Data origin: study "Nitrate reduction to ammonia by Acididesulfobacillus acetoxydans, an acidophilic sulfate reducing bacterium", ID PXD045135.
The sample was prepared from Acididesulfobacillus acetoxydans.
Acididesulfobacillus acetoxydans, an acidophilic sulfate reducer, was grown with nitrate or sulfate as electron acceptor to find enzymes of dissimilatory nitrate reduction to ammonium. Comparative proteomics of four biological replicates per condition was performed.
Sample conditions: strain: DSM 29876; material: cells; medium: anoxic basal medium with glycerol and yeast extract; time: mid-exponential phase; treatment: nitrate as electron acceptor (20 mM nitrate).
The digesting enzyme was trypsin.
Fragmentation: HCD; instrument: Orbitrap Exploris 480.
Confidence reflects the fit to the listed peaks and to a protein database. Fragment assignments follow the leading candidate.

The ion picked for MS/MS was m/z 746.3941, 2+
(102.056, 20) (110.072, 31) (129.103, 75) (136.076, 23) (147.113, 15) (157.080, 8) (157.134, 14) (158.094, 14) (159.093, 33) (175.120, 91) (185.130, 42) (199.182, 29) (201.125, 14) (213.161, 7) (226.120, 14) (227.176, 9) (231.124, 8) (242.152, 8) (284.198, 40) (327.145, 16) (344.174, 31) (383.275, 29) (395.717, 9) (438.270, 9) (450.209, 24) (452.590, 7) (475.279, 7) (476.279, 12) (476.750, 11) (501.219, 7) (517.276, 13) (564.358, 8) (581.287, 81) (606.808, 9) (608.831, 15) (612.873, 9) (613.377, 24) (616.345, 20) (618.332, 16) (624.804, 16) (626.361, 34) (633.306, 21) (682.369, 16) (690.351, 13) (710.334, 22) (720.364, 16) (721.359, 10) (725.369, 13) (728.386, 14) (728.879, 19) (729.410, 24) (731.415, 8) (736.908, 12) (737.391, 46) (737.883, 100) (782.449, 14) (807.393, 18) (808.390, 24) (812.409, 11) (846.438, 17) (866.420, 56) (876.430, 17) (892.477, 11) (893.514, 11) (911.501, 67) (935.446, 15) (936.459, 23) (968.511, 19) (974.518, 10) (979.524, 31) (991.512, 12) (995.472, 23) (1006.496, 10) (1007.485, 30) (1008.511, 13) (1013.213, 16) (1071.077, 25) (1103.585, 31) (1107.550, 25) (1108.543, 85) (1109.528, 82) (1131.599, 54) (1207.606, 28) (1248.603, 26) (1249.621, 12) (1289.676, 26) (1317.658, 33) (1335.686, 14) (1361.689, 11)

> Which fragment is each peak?
  175.120 y1
  581.287 y4
  710.334 y5
  866.420 y7
  995.472 y8
  633.306 y10^2
  227.176 b2
  383.275 b3
  626.361 b5
  782.449 b7
  911.501 b8
  968.511 b9
  1131.599 b10
  1317.658 b11
  158.094 y1-17
  344.174 y2-17
  199.182 a2
  1103.585 a10
  1289.676 a11
  737.391 p-18^2
  737.883 p-17^2
  102.056 Imm-E
  136.076 Imm-Y
  159.093 Imm-W

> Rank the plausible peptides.
ILRNEGVEGYWR (confidence 0.99)

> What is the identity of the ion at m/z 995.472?
The peak at m/z 995.472 comes from y8, that is, the last 8 residues (EGVEGYWR), charge 1+.